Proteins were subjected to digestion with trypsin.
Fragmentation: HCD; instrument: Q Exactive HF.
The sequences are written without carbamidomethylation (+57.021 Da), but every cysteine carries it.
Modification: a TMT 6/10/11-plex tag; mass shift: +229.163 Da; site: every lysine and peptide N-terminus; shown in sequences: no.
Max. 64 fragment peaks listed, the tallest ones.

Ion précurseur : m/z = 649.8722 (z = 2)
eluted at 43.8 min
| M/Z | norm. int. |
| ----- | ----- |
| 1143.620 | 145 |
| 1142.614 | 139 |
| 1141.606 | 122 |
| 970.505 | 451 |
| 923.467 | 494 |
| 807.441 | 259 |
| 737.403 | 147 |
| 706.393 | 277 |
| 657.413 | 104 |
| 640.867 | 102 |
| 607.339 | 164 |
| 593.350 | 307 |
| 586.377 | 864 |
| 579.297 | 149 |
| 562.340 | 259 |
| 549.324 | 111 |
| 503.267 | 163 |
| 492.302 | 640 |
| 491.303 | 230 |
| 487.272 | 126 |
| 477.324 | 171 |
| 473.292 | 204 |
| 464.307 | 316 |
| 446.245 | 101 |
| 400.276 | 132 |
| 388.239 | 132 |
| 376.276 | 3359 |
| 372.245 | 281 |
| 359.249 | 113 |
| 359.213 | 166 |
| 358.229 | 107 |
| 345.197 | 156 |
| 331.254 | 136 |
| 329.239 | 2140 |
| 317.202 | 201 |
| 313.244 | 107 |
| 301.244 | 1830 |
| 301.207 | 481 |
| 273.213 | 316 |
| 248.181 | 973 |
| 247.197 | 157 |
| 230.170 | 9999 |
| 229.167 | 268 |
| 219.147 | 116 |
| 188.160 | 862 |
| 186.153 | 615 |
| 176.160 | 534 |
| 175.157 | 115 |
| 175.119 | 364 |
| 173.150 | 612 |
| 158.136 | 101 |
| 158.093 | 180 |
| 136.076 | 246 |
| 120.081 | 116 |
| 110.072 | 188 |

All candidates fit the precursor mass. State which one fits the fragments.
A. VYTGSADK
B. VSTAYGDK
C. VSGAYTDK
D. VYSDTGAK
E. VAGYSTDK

Option A: VYTGSADK.

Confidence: high, 99%
Assignments: 376.276 -> y1 | 491.303 -> y2 | 562.340 -> y3 | 706.393 -> y5 | 807.441 -> y6 | 970.505 -> y7 | 329.239 -> b1 | 492.302 -> b2 | 593.350 -> b3 | 737.403 -> b5 | 923.467 -> b7 | 359.249 -> y1-NH3 | 473.292 -> y2-H2O | 301.244 -> a1 | 464.307 -> a2 | 640.867 -> parent-H2O^2 | 136.076 -> imm. Y | 230.170 -> cleaved tag